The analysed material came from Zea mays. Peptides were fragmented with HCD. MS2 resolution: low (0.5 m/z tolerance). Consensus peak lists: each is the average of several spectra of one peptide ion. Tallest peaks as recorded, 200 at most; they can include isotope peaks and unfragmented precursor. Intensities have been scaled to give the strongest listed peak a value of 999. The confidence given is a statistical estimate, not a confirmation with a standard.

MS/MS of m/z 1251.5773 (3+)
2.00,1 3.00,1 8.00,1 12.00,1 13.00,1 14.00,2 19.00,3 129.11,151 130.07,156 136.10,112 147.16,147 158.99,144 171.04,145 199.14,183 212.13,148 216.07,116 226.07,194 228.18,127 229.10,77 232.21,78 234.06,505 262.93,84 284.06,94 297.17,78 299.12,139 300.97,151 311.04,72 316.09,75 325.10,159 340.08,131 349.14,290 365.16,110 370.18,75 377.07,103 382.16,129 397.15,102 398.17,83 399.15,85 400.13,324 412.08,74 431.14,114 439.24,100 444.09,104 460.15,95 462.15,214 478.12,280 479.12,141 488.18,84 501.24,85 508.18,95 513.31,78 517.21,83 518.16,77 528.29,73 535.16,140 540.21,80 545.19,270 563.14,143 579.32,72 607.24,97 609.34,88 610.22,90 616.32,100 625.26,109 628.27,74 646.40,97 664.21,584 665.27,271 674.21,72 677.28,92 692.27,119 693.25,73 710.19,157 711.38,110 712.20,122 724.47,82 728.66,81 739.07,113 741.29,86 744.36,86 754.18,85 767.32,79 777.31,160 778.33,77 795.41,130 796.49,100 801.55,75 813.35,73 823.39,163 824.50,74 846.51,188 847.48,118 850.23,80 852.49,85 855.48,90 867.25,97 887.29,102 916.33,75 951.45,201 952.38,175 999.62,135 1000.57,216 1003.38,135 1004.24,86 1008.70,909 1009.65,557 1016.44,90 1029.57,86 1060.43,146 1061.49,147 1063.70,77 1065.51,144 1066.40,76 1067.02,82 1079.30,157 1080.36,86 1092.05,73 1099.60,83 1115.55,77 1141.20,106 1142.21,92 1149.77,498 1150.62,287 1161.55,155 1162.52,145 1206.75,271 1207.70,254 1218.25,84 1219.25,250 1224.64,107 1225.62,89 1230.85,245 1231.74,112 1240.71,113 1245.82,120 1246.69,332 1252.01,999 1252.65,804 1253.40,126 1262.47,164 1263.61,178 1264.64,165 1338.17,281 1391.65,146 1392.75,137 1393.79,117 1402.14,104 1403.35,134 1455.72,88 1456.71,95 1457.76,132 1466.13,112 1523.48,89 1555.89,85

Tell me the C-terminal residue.
Lysine (K)

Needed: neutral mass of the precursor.
The m/z less the proton mass (1.00728), all multiplied by 3, is 3751.710 Da.

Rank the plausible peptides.
  TPNSYM(+15.99)LQQFDNPANPKVHYETTGPEIWEDSK - 0.99

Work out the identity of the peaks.
m/z 130.07: y1-NH3
m/z 136.10: immonium Y
m/z 147.16: y1
m/z 158.99: immonium W
m/z 171.04: a2
m/z 199.14: b2
m/z 216.07: y2-H2O
m/z 234.06: y2
m/z 349.14: y3
m/z 382.16: b4-H2O
m/z 400.13: b4
m/z 460.15: y4-H2O
m/z 478.12: y4
m/z 545.19: b5-H2O
m/z 563.14: b5
m/z 664.21: y5
m/z 665.27: y5 iso1
m/z 710.19: b6
m/z 777.31: y6
m/z 778.33: y6 iso1
m/z 823.39: b7
m/z 824.50: b7 iso1
m/z 846.51: y14^2
m/z 1003.38: y8
m/z 1004.24: y8 iso1
m/z 1008.70: y17^2
m/z 1060.43: y9
m/z 1065.51: y18^2
m/z 1149.77: y20^2
m/z 1161.55: y10
m/z 1206.75: y21^2
m/z 1262.47: y11
m/z 1391.65: y12
m/z 1392.75: y12 iso1

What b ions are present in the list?
b2, b4, b5, b6 and b7.